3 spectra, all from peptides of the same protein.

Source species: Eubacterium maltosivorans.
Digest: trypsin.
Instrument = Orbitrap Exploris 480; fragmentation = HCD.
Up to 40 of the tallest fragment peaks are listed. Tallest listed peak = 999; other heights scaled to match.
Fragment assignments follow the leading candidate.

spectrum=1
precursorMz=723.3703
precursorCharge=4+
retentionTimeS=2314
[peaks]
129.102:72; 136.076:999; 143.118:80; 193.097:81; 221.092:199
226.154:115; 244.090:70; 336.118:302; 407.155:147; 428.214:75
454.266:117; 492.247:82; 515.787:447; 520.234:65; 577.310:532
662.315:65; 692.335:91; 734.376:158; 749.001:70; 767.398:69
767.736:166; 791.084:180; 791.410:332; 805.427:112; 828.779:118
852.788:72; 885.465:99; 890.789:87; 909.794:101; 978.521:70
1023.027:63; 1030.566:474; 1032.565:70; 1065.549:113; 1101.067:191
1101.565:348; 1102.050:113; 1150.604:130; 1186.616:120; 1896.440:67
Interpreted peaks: y(5) 577.310, y(6) 692.335, y(7) 805.427, y(9) 1030.566, y(9)^2 515.787, y(17)^2 978.521, y(19)^2 1065.549, y(20)^2 1101.067, y(20)^3 734.376, y(21)^2 1150.604, y(21)^3 767.398, y(22)^3 791.084, y(23)^3 828.779, y(25)^3 890.789, y(26)^3 909.794, b(2) 221.092, b(3) 336.118, b(4) 407.155, b(5) 520.234, a(2) 193.097, a(5) 492.247, internal PK 226.154, internal PKLD 454.266, imm. Y 136.076, y(21)^3+i 767.736, y(20)^2+i 1101.565
Call: YGDALAVASSADKTFSYIPKLDPASFR (prob. 0.99)

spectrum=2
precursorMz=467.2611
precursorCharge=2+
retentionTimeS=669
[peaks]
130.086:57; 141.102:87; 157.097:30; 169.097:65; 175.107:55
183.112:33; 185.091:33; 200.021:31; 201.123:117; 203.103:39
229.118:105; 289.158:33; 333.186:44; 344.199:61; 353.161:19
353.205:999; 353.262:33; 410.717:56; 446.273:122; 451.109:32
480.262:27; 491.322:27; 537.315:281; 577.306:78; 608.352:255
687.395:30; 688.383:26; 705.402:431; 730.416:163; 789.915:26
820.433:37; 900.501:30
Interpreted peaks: y(4) 537.315, y(5) 608.352, y(6) 705.402, y(6)^2 353.205, y(7) 820.433, y(7)^2 410.717, b(2) 229.118, y(1)-NH3 130.086, y(6)-H2O 687.395, y(6)-NH3 688.383, y(6)-H2O^2 344.199, a(2) 201.123, internal PA-CO 141.102, internal PA 169.097
Call: LDPASFRK (prob. 0.99)

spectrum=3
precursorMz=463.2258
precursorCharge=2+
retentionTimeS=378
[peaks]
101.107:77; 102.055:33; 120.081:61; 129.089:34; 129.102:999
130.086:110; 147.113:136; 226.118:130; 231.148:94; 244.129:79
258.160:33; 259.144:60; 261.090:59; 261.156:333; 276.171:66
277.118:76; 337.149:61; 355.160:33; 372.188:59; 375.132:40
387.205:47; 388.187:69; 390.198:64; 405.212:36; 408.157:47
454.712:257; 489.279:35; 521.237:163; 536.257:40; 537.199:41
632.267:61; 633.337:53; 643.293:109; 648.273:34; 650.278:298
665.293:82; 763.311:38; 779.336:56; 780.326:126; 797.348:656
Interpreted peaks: y(1) 147.113, y(2) 261.156, y(3) 390.198, y(4) 521.237, y(5) 650.278, y(6) 797.348, b(2) 276.171, b(3) 405.212, b(4) 536.257, b(5) 665.293, b(6) 779.336, y(1)-H2O 129.102, y(1)-NH3 130.086, y(2)-NH3 244.129, y(3)-H2O 372.188, y(5)-H2O 632.267, y(6)-NH3 780.326, b(2)-H2O 258.160, b(2)-NH3 259.144, b(3)-H2O 387.205, b(3)-NH3 388.187, b(5)-NH3 648.273, a(1) 101.107, precursor-NH3^2 454.712, internal EM 261.090, internal FE 277.118, internal MEN 375.132, internal FEM 408.157, internal FEME 537.199, imm. E 102.055, imm. F 120.081
Call: KFEMENK (prob. 0.99)

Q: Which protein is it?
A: Phosphoserine aminotransferase (serC, A0A4P9CB50).

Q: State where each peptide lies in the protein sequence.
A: YGDALAVASSADKTFSYIPKLDPASFR (113-139), LDPASFRK (133-140), KFEMENK (356-362).

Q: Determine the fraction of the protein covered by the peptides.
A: The peptides include 35 of the 362 residues of the protein (10%).